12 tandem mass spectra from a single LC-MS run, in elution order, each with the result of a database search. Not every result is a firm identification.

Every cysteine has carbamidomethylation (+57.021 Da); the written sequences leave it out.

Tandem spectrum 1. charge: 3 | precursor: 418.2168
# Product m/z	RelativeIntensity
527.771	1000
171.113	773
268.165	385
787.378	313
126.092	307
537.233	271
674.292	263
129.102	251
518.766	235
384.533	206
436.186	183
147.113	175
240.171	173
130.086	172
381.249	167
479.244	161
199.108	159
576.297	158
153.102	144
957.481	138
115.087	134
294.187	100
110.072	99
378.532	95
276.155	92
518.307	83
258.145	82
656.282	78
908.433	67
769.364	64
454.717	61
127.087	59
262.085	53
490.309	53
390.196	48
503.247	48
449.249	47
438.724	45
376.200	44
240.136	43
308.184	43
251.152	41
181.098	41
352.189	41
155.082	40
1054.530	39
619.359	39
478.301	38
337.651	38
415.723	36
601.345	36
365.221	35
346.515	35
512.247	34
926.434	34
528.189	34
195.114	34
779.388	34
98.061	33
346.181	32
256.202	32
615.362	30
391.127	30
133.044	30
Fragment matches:
| m/z | ion |
|---|---|
| 147.11 | y1 |
| 957.48 | y8 |
| 479.24 | y8^2+ |
| 1054.53 | y9 |
| 527.77 | y9^2+ |
| 576.30 | y10^2+ |
| 384.53 | y10^3+ |
| 199.11 | b2 |
| 129.10 | y1-18 |
| 130.09 | y1-17 |
| 518.77 | y9-18^2+ |
| 181.10 | b2-18 |
| 171.11 | a2 |
| 268.17 | a3 |
| 127.09 | int. PG-28 |
| 155.08 | int. PG |
| 195.11 | int. PP |
Candidates:
- TPPPFPGEPWK [possible]

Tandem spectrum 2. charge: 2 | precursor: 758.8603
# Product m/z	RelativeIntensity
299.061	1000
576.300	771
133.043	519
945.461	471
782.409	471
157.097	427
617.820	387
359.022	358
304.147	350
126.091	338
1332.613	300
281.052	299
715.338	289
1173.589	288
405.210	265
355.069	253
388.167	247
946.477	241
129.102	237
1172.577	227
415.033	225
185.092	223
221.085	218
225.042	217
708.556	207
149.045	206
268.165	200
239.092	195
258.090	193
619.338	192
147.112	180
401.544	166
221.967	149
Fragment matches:
| m/z | ion |
|---|---|
| 147.11 | y1 |
| 405.21 | y4 |
| 619.34 | y6 |
| 782.41 | y7 |
| 945.46 | y8 |
| 1172.58 | y10 |
| 1332.61 | y11 |
| 715.34 | y12^2+ |
| 185.09 | b2 |
| 129.10 | y1-18 |
| 157.10 | a2 |
| 126.09 | K(ac)-17 immonium |
| 133.04 | C(cam) immonium |
| 1173.59 | y10 13C |
Candidates:
- SPCGK[+42.0106]YYTLNGSK [confident]
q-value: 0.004; Termini: one end was not made by the enzyme

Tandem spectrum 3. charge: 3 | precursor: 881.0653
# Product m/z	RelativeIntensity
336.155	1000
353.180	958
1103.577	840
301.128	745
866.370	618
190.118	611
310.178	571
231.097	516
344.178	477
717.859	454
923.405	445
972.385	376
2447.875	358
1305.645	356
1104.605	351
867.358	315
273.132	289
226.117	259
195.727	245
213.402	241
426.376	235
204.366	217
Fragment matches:
| m/z | ion |
|---|---|
| 310.18 | y2 |
| 301.13 | b2 |
| 972.39 | b8 |
| 867.36 | b7-18 |
| 273.13 | a2 |
Candidates:
- HYGYNSYSVSN[+0.9840]SEK[+42.0106]DIMAEIYK [possible]

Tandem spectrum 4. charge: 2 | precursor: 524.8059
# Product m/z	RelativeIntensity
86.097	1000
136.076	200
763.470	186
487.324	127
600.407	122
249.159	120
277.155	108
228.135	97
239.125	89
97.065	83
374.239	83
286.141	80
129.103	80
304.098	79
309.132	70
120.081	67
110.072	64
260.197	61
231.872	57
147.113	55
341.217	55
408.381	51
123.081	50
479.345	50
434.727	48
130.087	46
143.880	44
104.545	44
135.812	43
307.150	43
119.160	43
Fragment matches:
| m/z | ion |
|---|---|
| 147.11 | y1 |
| 260.20 | y2 |
| 374.24 | y3 |
| 487.32 | y4 |
| 600.41 | y5 |
| 763.47 | y6 |
| 286.14 | b3 |
| 129.10 | y1-18 |
| 130.09 | y1-17 |
| 228.14 | int. IN |
| 249.16 | int. IY-28 |
| 277.16 | int. IY |
| 341.22 | int. IIN |
| 86.10 | L/I immonium |
| 136.08 | Y immonium |
Candidates:
- DGIYIINLK [confident]
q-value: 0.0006; Termini: one end was not made by the enzyme

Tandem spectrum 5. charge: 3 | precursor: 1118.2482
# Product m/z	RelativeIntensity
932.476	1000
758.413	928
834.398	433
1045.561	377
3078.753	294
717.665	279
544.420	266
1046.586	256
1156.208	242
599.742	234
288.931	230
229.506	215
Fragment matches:
| m/z | ion |
|---|---|
| 758.41 | y7 |
| 932.48 | y9 |
| 1045.56 | y10 |
| 834.40 | b15^2+ |
Candidates:
- IITHPNFN[+0.9840]GNTLDNDIMLIK[+42.0106]LSSPATLNSR [possible]
- IITHPNFNGN[+0.9840]TLDNDIMLIK[+42.0106]LSSPATLNSR [unlikely]
- IITHPN[+0.9840]FNGNTLDNDIMLIK[+42.0106]LSSPATLNSR [unlikely]

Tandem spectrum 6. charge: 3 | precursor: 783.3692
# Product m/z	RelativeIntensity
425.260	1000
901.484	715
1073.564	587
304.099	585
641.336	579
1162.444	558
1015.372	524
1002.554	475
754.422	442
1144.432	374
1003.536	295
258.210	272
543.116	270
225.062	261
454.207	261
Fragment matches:
| m/z | ion |
|---|---|
| 425.26 | y3 |
| 641.34 | y5 |
| 754.42 | y6 |
| 901.48 | y7 |
| 1073.56 | y9 |
| 1015.37 | b8 |
| 1162.44 | b9 |
| 1144.43 | b9-18 |
Candidates:
- EGYDHSYYFIATFITDHIR [probable]
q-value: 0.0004; Termini: one end was not made by the enzyme

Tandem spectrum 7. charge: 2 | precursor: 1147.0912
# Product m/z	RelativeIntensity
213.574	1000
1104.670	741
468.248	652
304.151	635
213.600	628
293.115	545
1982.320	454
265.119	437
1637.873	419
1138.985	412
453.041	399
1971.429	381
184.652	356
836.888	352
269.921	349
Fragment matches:
| m/z | ion |
|---|---|
| 468.25 | y4 |
| 1104.67 | y10 |
| 1637.87 | y15 |
| 293.12 | b2 |
| 265.12 | a2 |
Candidates:
- YEYSINYGQAPLTLLVGYTK [possible]

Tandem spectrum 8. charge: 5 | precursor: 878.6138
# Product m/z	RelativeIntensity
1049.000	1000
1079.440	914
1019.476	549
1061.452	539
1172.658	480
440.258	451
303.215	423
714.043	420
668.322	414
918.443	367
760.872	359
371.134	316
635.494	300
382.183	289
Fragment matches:
| m/z | ion |
|---|---|
| 440.26 | y4 |
| 760.87 | y12^2+ |
| 918.44 | y14^2+ |
| 1019.48 | y16^2+ |
| 1079.44 | b9 |
| 668.32 | b6-18 |
| 1061.45 | b9-18 |
Candidates:
- EALKDEYDDLSDLTAAQQETLSDWESQFTFK[+42.0106]YHHVGK via the M+2 peak [possible]
- EALKDEYDDLSDLTAAQQETLSDWESQFTFKYHHVGK[+42.0106] via the M+2 peak [unlikely]

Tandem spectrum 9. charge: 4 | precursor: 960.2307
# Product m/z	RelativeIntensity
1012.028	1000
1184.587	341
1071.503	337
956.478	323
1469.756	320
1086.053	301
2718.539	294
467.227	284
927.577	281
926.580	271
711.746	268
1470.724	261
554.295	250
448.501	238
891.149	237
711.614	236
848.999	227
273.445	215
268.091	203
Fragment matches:
| m/z | ion |
|---|---|
| 956.48 | y8 |
| 1071.50 | y9 |
| 1184.59 | y10 |
| 1469.76 | y13 |
| 1012.03 | y18^2+ |
| 554.30 | int. PSQQI |
Candidates:
- VMAQYASNITSVLCQFPSQQIATILDCHAATLQR via the M+2 peak [possible]

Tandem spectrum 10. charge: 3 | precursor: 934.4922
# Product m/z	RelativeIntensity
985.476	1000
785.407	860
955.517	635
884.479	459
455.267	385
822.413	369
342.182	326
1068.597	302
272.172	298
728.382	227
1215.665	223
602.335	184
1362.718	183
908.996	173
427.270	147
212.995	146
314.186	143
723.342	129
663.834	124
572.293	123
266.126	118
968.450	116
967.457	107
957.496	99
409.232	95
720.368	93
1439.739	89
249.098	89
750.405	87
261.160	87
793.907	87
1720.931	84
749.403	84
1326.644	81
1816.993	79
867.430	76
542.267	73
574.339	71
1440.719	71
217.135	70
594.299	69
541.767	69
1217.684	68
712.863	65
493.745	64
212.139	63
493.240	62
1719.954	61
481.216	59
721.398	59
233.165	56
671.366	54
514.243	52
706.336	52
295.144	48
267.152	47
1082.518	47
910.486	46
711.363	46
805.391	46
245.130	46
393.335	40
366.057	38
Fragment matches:
| m/z | ion |
|---|---|
| 272.17 | y2 |
| 409.23 | y3 |
| 572.29 | y4 |
| 671.37 | y5 |
| 728.38 | y6 |
| 785.41 | y7 |
| 884.48 | y8 |
| 955.52 | y9 |
| 1068.60 | y10 |
| 1215.67 | y11 |
| 1362.72 | y12 |
| 1719.95 | y15 |
| 1816.99 | y16 |
| 909.00 | y16^2+ |
| 266.13 | b2 |
| 481.22 | b4 |
| 594.30 | b5 |
| 723.34 | b6 |
| 822.41 | b7 |
| 985.48 | b8 |
| 493.24 | b8^2+ |
| 1082.52 | b9 |
| 541.77 | b9^2+ |
| 1326.64 | b11 |
| 663.83 | b11^2+ |
| 1439.74 | b12 |
| 720.37 | b12^2+ |
| 793.91 | b13^2+ |
| 867.43 | b14^2+ |
| 711.36 | y6-17 |
| 249.10 | b2-17 |
| 805.39 | b7-17 |
| 967.46 | b8-18 |
| 968.45 | b8-17 |
| 217.14 | int. PF-28 |
| 233.17 | int. FL-28 |
| 245.13 | int. PF |
| 261.16 | int. FL |
| 295.14 | int. FF |
| 342.18 | int. PPF |
| 455.27 | int. PPFL |
| 602.34 | int. PPFLF |
| 749.40 | int. PPFLFF |
| 493.75 | b8^2+ 13C |
| 542.27 | b9^2+ 13C |
Candidates:
- HQNTLEVYPPFLFFLAVGGVYHPR [confident]
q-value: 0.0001; Termini: one end was not made by the enzyme

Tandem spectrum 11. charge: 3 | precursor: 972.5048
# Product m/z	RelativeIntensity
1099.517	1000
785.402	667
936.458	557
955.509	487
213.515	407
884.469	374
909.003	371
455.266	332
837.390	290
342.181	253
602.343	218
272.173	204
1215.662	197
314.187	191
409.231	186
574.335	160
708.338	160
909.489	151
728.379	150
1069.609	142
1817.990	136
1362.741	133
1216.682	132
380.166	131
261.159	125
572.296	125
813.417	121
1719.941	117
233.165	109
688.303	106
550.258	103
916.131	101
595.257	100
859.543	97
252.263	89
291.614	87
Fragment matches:
| m/z | ion |
|---|---|
| 272.17 | y2 |
| 409.23 | y3 |
| 572.30 | y4 |
| 728.38 | y6 |
| 785.40 | y7 |
| 884.47 | y8 |
| 955.51 | y9 |
| 1215.66 | y11 |
| 1362.74 | y12 |
| 1719.94 | y15 |
| 909.00 | y16^2+ |
| 380.17 | b3 |
| 595.26 | b5 |
| 708.34 | b6 |
| 837.39 | b7 |
| 936.46 | b8 |
| 1099.52 | b9 |
| 550.26 | b9^2+ |
| 233.17 | int. FL-28 |
| 261.16 | int. FL |
| 342.18 | int. PPF |
| 455.27 | int. PPFL |
Candidates:
- [+43.0058]-AHQNTLEVYPPFLFFLAVGGVYHPR [probable]
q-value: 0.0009

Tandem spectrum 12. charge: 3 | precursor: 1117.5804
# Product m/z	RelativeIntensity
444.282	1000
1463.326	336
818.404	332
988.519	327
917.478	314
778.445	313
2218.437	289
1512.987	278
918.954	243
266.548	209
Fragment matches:
| m/z | ion |
|---|---|
| 444.28 | y4 |
| 818.40 | y7 |
| 917.48 | y8 |
| 988.52 | y9 |
| 778.45 | b7 |
Candidates:
- LPEDPLLSGLLDSPALK[+42.0106]ACLDTAVENMPSLK via the M+1 peak [possible]

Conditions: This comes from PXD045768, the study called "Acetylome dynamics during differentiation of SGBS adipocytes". Species: Homo sapiens. The study follows how protein lysine acetylation changes as human SGBS preadipocytes differentiate into mature adipocytes. Cells were sampled at the start of differentiation (day 0), at an intermediate stage (day 6) and at the end (day 12), in triplicate. Acetylated peptides were enriched and measured by label-free proteomics alongside the complementary proteome. Conditions of this sample: strain: SGBS; material: differentiating adipocytes (cells); treatment: adipogenic differentiation; extract: acetyl-lysine immunoaffinity enriched peptides. The protease used was trypsin. What were the spectra measured on? Q Exactive HF.